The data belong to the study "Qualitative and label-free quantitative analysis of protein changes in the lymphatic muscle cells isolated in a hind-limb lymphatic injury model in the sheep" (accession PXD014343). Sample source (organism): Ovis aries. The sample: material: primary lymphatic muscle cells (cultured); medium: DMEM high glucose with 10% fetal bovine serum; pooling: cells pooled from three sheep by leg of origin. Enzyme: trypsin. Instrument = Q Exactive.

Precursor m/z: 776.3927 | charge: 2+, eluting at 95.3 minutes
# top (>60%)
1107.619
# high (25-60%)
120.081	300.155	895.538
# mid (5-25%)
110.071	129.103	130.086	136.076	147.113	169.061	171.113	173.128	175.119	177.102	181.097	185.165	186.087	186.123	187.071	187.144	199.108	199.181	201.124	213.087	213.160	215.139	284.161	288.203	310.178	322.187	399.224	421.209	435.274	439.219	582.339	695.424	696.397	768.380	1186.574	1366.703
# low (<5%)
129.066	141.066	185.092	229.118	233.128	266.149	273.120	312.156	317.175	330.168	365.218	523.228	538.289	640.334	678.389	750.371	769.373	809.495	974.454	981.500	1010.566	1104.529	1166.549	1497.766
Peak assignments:
175.119 y1
322.187 y2
435.274 y3
582.339 y4
695.424 y5
895.538 y7
1010.566 y8
1107.619 y9
640.334 y11++
1366.703 y12
186.087 b2
273.120 b3
678.389 y5-NH3
169.061 b2-NH3
173.128 int SL-CO
185.092 int DP-CO
201.124 int SL
213.087 int DP
120.081 imm(F)
Peptide: GQSGDPDSLLFLFR
Estimated confidence: almost certain
Mods: none; Formula: C70H106N18O22; Intensity explained: 52%; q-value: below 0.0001; Neutral mass: 1550.771 Da
Probable co-eluting peptide: LGEIVTTIPTIGFNVETVEYK [z=3] - y1 147.113, b2 171.113, b3 300.155, y2 310.178, y3 439.219, y4 538.289, y6 768.380